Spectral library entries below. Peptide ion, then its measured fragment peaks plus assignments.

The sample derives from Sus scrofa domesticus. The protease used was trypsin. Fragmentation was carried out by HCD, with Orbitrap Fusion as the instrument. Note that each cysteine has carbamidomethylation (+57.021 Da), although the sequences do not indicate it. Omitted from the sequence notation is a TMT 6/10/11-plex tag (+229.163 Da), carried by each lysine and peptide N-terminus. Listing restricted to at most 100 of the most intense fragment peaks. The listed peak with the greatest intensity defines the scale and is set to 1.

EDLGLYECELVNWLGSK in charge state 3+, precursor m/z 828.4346
102.0548,0.113 = imm(E)
120.0806,0.627
133.0429,0.093 = imm(C(cam))
136.0755,0.449 = imm(Y)
143.1177,0.056
155.0815,0.114
157.1330,0.056
159.0915,0.191 = imm(W)
173.1284,0.077
173.4911,0.700
173.5002,0.080
175.1184,0.112
183.1126,0.053
183.1491,0.126
185.0918,0.057
186.0870,0.075
187.0710,0.053
197.1278,0.076
199.0711,0.071
199.1069,0.064
201.1225,0.081
211.1434,0.055
212.1029,0.056
213.0873,0.095
215.1390,0.080
216.0975,0.052
226.1182,0.050
227.1021,0.092
230.1699,0.664 = cleaved tag
242.1496,0.066
243.1340,0.101
248.1806,0.402
249.1601,0.060
258.1074,0.063
273.1338,0.057
282.1812,0.050
284.1231,0.086
290.0808,0.055
293.1128,0.062
296.1973,0.064
326.1713,0.099
328.1147,0.088
345.1562,0.061
355.1595,0.075
362.1342,0.058
376.2755,1.000 = y_1
376.3009,0.071
394.2345,0.062
421.2167,0.067
430.2509,0.072
433.2973,0.056
447.3122,0.195
463.3080,0.111 = y_2
471.3144,0.054
473.3281,0.216
474.2386,0.076 = b_2
475.3450,0.086
487.3121,0.059
489.3595,0.221
505.3202,0.124
520.3293,0.532 = y_3
527.3018,0.057
544.2921,0.085
546.3815,0.064
564.3613,0.099
570.3817,0.078
572.3586,0.065
576.3914,0.074
578.3790,0.064
603.4012,0.099
613.8954,0.083
617.4216,0.061
633.4139,0.273 = y_4
644.3456,0.159 = b_4
647.4308,0.063
674.4393,0.085
677.4091,0.064
693.3640,0.056
712.9481,0.067
726.9454,0.184
728.4481,0.055
729.4352,0.074 = a_5
744.4203,0.068
754.5085,0.068
757.4289,0.462 = b_5
802.4323,0.056
819.4937,0.072 = y_5
838.4550,0.066
841.4277,0.092
879.4966,0.060
895.4628,0.123
920.4916,0.268 = b_6
932.4671,0.065
933.5326,0.138 = y_6
940.4922,0.085
960.9565,0.051
966.5202,0.069
1049.5344,0.146 = b_7
1339.5890,0.071
1929.1019,0.064
Reliability: 99%